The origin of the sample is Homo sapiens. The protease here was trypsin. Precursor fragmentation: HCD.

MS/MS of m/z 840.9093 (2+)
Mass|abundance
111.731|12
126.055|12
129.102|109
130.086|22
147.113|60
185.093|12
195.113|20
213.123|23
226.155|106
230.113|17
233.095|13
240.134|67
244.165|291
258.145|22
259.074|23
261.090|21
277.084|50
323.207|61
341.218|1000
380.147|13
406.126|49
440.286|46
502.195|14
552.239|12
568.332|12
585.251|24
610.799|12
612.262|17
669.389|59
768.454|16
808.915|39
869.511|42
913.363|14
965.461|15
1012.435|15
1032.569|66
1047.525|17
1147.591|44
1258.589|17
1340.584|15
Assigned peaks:
  129.102 y1-H2O
  130.086 y1-NH3
  147.113 y1
  195.113 internal-PP
  226.155 y2-H2O
  230.113 internal-TQ
  240.134 internal-EK-H2O
  244.165 y2
  258.145 internal-EK
  259.074 b2-H2O
  277.084 b2
  323.207 y3-H2O
  341.218 y3
  380.147 internal-DYT
  406.126 b3
  440.286 y4
  585.251 b5-CH4SO
  612.262 b10-H2O(2+)
  669.389 y6
  768.454 y7
  808.915 prec-CH4SO(2+)
  869.511 y8
  913.363 b7
  1012.435 b8
  1032.569 y9
  1147.591 y10
  1340.584 b11
Candidate: M(+15.99)EEKDYTVTQVPPK, probability 99%
Modifications: oxidation on M1 | Elemental formula: C73H117N17O26S | Theoretical neutral mass: 1679.8076 Da | Error: -2.1 ppm | Matched intensity: 92% | Backbone bonds with an ion: 11 of 13 | From protein: BTB/POZ domain-containing protein KCTD17 (KCTD17, Q8N5Z5) | Location: 121-134 | Organism: Homo sapiens